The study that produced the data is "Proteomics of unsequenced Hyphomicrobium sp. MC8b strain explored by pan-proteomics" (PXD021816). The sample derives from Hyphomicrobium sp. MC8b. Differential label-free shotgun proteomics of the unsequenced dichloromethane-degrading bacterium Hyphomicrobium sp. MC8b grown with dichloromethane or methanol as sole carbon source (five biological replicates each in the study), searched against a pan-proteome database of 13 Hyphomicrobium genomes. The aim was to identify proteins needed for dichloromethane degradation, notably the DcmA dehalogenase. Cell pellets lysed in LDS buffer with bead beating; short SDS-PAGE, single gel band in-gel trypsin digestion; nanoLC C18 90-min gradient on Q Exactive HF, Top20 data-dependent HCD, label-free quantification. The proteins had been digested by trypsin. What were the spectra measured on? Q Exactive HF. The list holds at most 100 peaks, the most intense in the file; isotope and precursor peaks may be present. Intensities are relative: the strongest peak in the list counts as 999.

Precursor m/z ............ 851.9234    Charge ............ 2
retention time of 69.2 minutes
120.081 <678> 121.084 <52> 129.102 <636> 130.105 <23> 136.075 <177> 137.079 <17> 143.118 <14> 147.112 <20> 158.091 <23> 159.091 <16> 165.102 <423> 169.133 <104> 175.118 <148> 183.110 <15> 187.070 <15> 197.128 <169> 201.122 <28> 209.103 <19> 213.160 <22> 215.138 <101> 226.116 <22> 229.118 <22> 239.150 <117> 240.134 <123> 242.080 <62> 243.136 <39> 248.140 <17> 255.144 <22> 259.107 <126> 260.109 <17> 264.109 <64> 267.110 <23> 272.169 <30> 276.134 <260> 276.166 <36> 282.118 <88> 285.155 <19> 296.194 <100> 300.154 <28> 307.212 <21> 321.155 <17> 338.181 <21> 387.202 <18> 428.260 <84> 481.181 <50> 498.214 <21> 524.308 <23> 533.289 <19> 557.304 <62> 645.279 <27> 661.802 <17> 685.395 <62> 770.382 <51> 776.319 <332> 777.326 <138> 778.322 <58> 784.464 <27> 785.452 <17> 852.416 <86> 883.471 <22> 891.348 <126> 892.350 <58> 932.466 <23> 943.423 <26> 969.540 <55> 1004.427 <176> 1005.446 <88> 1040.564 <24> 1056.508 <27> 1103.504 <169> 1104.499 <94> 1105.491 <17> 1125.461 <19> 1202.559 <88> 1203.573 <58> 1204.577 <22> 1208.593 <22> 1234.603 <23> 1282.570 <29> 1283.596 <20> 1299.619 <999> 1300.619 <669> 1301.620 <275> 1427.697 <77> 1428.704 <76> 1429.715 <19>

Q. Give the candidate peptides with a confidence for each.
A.
- FQKPVVIDMFC[Carbamidomethyl]YR (firm)

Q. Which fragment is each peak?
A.
175.118	y(1)
338.181	y(2)
498.214	y(3)
645.279	y(4)
776.319	y(5)
891.348	y(6)
1004.427	y(7)
1103.504	y(8)
1202.559	y(9)
1299.619	y(10)
1427.697	y(11)
276.134	b(2)
158.091	y(1)-NH3
321.155	y(2)-NH3
481.181	y(3)-NH3
259.107	b(2)-NH3
387.202	b(3)-NH3
1040.564	b(9)-H2O
248.140	a(2)
169.133	int PV-CO
197.128	int PV
201.122	int ID-CO
213.160	int VI
229.118	int ID
296.194	int PVV
524.308	int PVVID
120.081	imm. F
136.075	imm. Y
121.084	imm. F M+1
137.079	imm. Y M+1
260.109	b(2)-NH3 M+1
777.326	y(5) M+1
778.322	y(5) M+2
892.350	y(6) M+1
1104.499	y(8) M+1
1203.573	y(9) M+1
1204.577	y(9) M+2
1300.619	y(10) M+1
1301.620	y(10) M+2
1428.704	y(11) M+1
1429.715	y(11) M+2